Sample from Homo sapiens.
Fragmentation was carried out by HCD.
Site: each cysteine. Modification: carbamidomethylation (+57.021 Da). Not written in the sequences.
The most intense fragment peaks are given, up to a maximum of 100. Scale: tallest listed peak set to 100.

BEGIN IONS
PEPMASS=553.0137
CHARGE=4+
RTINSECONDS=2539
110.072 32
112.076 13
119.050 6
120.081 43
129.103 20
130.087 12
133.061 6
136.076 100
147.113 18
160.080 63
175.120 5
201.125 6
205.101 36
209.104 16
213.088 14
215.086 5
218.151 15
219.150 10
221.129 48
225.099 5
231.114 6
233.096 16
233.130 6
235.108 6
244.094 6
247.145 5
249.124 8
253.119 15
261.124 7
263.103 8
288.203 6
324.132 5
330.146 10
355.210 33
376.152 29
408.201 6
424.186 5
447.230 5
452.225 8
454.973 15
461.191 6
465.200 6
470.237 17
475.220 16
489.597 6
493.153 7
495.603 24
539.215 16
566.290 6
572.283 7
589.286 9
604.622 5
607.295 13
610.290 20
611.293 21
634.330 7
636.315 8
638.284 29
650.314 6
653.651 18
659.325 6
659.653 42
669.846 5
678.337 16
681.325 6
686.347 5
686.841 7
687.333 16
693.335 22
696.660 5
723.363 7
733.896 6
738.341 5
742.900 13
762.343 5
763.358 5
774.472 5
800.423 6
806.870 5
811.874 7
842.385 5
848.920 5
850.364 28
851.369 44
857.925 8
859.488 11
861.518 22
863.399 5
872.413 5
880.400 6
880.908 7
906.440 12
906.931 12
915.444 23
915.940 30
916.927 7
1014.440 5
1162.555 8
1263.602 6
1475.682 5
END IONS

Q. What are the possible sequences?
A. MTFDDDIRVPFGHAHN[Deamidated]HAK, probability 99%

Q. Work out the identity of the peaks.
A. 110.072 -> imm H; 120.081 -> imm F; 129.103 -> y1-H2O; 130.087 -> y1-NH3; 147.113 -> y1; 201.125 -> y2-NH3; 205.101 -> a2; 215.086 -> b2-H2O; 218.151 -> y2; 233.096 -> b2; 324.132 -> int AHN[Deamidated]; 355.210 -> y3; 408.201 -> y7^2+; 452.225 -> y4-H2O; 461.191 -> int HAHN[Deamidated]; 470.237 -> y4; 495.603 -> y13^3+; 572.283 -> y15^3+; 607.295 -> y5; 659.653 -> y17^3+; 678.337 -> y6; 693.335 -> y18^3+; 742.900 -> y13^2+; 848.920 -> y15-H2O^2+; 857.925 -> y15^2+; 872.413 -> y8; 906.440 -> y16-H2O^2+; 906.931 -> y16-NH3^2+; 915.444 -> y16^2+; 915.940 -> y16^2+ isotope

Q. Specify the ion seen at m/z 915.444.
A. The peak at m/z 915.444 is assigned to y16^2+, which represents the last 16 residues (DDDIRVPFGHAHNHAK), charge 2+.

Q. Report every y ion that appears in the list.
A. y1, y2, y3, y4, y5, y6, y7, y8, y13, y15, y16, y17 and y18.

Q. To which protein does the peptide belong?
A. Armadillo repeat-containing protein 6 (ARMC6, Q6NXE6), residues 249 to 267.